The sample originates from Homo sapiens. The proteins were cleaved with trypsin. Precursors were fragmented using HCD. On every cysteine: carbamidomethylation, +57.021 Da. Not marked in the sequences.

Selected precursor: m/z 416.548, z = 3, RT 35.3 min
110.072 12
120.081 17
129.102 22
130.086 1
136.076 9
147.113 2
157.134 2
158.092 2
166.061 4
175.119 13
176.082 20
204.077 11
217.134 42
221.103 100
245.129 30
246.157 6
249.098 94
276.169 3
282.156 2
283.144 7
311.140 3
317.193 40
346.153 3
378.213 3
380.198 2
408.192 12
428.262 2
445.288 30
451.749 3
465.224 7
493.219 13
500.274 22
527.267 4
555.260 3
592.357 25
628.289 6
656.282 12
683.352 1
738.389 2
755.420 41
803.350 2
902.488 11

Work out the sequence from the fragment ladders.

Precursor: m/z 416.548; charge: 3+; neutral mass: 1246.622 Da.

y ladder, read from the C-terminal end, beginning with water plus a proton (19.018):
y1 175.119: +156.101 = R
y2 246.157: +71.038 = A
y3 317.193: +71.036 = A
y4 445.288: +128.095 = K
y5 592.357: +147.069 = F
y6 755.420: +163.063 = Y
y7 902.488: +147.068 = F
Last y ion to whole peptide (MH+): 345.14 = residues left unassigned

b ladder as read from the N-terminus, with a proton (1.007) as the base:
b2 249.098: +248.091 = a gap (could be M(+15.99) + T, in either order)
b3 346.153: +97.055 = P
b4 493.219: +147.066 = F
b5 656.282: +163.063 = Y
b6 803.350: +147.068 = F

Putting the steps together: <248.091>PFYFKAAR. This is not a full sequence.

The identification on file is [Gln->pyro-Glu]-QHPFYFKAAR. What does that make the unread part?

[Gln->pyro-Glu]-QH weighs 248.091, for the gap of 248.091.
Its calculated mass is 1246.625 Da, and the precursor gives 1246.622.

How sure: 0.99
Annotation:
a(2)	221.10
b(2)	249.10
int PF-CO	217.13
y(6)	755.42
y(3)	317.19
y(4)	445.29
int PF	245.13
y(5)	592.36
y(8)^2	500.27
immonium F	120.08
y(1)	175.12
b(4)	493.22
int PFY	408.19
b(5)	656.28
immonium H	110.07
y(7)	902.49
immonium Y	136.08
int FY-CO	283.14
a(4)	465.22
a(5)	628.29
y(2)	246.16
b(3)	346.15
y(7)^2	451.75
y(6)^2	378.21
int FY	311.14
int PFYF	555.26
int FK	276.17
y(1)-NH3	158.09
b(6)	803.35
y(6)-NH3	738.39
y(4)-NH3	428.26
int PFYFK	683.35